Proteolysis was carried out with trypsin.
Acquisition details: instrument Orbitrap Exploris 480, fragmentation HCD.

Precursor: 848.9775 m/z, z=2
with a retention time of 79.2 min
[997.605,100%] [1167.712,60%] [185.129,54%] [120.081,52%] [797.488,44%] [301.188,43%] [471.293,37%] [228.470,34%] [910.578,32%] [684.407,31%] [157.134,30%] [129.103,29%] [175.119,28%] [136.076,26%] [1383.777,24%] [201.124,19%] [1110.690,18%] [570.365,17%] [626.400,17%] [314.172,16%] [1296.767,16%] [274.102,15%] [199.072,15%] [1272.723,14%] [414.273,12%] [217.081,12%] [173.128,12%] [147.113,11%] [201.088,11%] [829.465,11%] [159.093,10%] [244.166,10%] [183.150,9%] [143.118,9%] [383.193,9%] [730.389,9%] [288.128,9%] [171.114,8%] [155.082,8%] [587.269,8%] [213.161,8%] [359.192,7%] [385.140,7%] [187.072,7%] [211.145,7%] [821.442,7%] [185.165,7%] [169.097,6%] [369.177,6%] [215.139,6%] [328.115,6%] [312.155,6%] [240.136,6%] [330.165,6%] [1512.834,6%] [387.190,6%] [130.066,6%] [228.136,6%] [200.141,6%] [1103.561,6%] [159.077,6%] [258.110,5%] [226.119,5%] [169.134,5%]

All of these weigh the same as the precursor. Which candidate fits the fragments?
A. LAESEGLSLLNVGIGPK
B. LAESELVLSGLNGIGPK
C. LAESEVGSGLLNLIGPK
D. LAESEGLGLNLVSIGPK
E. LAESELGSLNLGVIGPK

LAESEGLSLLNVGIGPK, labeled A. Matched b and y ion counts: 18 for A, 11 for B, 10 for C, 13 for D and 14 for E.

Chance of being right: 99%
Marked peaks:
  147.113 y1
  244.166 y2
  301.188 y3
  414.273 y4
  471.293 y5
  570.365 y6
  684.407 y7
  797.488 y8
  910.578 y9
  997.605 y10
  1110.690 y11
  1167.712 y12
  1296.767 y13
  1383.777 y14
  1512.834 y15
  185.129 b2
  314.172 b3
  587.269 b6
  129.103 y1-H2O
  383.193 b4-H2O
  157.134 a2
  143.118 int(GL-CO)
  155.082 int(GP)
  159.077 int(EG-CO)
  171.114 int(GL)
  173.128 int(LS-CO)
  187.072 int(EG)
  199.072 int(ES-H2O)
  200.141 int(LN-CO)
  201.088 int(AE)
  201.124 int(LS)
  217.081 int(ES)
  228.136 int(LN)
  274.102 int(SEG)
  387.190 int(SEGL)